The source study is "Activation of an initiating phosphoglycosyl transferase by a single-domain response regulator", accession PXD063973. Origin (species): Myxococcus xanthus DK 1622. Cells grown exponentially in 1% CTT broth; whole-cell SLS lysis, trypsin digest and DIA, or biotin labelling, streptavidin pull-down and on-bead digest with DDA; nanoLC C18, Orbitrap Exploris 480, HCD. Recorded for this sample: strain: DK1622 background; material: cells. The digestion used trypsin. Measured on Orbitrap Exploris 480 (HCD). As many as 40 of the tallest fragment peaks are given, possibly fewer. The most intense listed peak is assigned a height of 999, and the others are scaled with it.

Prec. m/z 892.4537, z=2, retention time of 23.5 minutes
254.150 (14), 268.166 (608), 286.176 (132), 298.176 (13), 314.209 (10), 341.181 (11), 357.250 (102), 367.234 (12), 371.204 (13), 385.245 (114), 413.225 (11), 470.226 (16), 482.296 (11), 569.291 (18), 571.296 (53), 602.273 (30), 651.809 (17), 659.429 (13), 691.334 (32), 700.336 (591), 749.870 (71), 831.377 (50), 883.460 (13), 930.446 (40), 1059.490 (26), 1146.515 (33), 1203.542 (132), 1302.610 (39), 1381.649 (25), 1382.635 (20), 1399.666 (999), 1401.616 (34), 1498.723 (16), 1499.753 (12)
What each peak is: 413.225 y3 +THR, 571.296 y5 +GT, 700.336 y6 +E, 831.377 y7 +M, 930.446 y8 +V, 1059.490 y9 +E, 1146.515 y10 +S, 1203.542 y11 +G, 602.273 y11 2+, 1302.610 y12 +V, 651.809 y12 2+, 1399.666 y13 +P, 1498.723 y14 +V, 749.870 y14 2+, 286.176 b3 +ATL, 385.245 b4 +V, 482.296 b5 +P, 1381.649 y13-H2O, 1382.635 y13-NH3, 691.334 y13-H2O 2+, 268.166 b3-H2O, 367.234 b4-H2O, 357.250 a4, 254.150 int(PVG), 314.209 int(TLV), 341.181 int(PVGS), 470.226 int(PVGSE), 569.291 int(PVGSEV)
Best hit: ATLVPVGSEVMEGTTHR (very high)
Mods: none; Monoisotopic mass: 1782.8934 Da; Precursor mass error: -0.3 ppm; Explained intensity: 97%; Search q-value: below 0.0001; Protein: Serine aminopeptidase S33 domain-containing protein (MXAN_3284, Q1D790); Position in protein: 11-27; Organism: Myxococcus xanthus; Observed mass: 1782.893 Da; Stretches of unproven order: A1-L3, G13-T14, T15-R17